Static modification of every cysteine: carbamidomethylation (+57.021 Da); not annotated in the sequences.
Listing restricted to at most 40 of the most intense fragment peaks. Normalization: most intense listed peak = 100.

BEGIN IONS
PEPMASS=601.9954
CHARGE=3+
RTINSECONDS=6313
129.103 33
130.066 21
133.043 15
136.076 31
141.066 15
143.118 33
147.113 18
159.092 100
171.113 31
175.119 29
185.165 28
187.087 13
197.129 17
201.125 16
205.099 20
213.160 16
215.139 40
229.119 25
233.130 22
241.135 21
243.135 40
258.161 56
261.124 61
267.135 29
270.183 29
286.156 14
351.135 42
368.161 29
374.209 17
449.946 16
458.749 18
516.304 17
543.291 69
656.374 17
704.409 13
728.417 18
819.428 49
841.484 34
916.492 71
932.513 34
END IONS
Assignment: GTEISAPHGIPLDLLDR (toss-up, 60%)
Neutral mass: 1802.964 Da
Fragment annotation: 175.119 -> y1 +R; 516.304 -> y4 +LLD; 841.484 -> y7 +PLD; 141.066 -> b2-H2O

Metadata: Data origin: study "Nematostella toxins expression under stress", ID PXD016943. Organism(s): Nematostella vectensis. Conditions of this sample: material: whole polyps (3 females pooled); strain: North Carolina population; treatment: control (20 °C, normal conditions). Cleaved with trypsin. Tandem mass spectra were obtained on Q Exactive by means of HCD fragmentation.